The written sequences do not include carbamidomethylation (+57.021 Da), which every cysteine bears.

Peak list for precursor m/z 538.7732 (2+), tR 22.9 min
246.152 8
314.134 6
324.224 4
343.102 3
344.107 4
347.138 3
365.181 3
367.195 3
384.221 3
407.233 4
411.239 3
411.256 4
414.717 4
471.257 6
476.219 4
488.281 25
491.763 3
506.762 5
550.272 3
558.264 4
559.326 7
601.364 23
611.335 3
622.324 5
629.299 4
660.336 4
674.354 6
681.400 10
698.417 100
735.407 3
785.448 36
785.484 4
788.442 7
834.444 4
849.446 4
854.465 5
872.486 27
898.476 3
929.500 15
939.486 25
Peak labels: 246.152 -> y2, 324.224 -> internal PIL, 384.221 -> y7-18^2, 411.256 -> internal SPIL, 471.257 -> y4-17, 488.281 -> y4, 601.364 -> y5, 698.417 -> y6, 785.448 -> y7, 854.465 -> y8-18, 872.486 -> y8, 929.500 -> y9
Leading candidate: M[+15.9949]GSSPILEAR (very high)
Modified residues: oxidation on M1
Elemental formula: C44H77N13O16S
Calculated monoisotopic mass: 1075.5332 Da
Mass error: -1.3 ppm
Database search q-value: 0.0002
Precursor neutral mass: 1075.532 Da

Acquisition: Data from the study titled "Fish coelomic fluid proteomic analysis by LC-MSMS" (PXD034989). Proteins were proteolysed with trypsin. Acquisition was done on timsTOF Pro.